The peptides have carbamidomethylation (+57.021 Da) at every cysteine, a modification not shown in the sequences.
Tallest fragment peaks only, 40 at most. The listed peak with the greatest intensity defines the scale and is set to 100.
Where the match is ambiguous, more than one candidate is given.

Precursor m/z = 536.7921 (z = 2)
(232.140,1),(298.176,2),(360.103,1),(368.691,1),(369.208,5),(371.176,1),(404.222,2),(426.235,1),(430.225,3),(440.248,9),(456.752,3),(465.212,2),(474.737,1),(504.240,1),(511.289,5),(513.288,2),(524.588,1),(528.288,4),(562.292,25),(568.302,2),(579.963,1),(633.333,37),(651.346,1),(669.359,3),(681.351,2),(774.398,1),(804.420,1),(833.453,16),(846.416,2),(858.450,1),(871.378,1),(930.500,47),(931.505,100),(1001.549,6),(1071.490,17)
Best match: AAPK(+72.02)AGTATGR, 90%
Mods: lactylation on K4 | Formula: C44H77N15O16 | Calculated monoisotopic mass: 1071.5673 Da | Mass error: +2.2 ppm | Intensity explained: 53% | Cleavages seen: 8 of 10 | From protein: ATP synthase F(1) complex catalytic subunit beta, mitochondrial (Atp5f1b, P56480) | Termini: one end was not made by the enzyme | Order taken from the database: A8-T9, G10-R11
What each peak is: 232.14 [y2] | 298.18 [int(PK(+72.02))] | 404.22 [y4] | 426.24 [int(PK(+72.02)AG)] | 440.25 [b4] | 456.75 [y9-H2O 2+] | 511.29 [b5] | 528.29 [precursor-NH3 2+] | 562.29 [y6] | 568.30 [b6] | 633.33 [y7] | 651.35 [b7-H2O] | 669.36 [b7] | 833.45 [y8] | 930.50 [y9] | 1001.55 [y10]

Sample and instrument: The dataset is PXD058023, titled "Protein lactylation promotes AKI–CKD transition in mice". The sample was taken from Mus musculus. Recorded for this sample: material: kidney. The protease used was trypsin. Source instrument: timsTOF Pro. These are deconvoluted peaks, so an ion of higher charge, the precursor included, can appear at its 1+ m/z.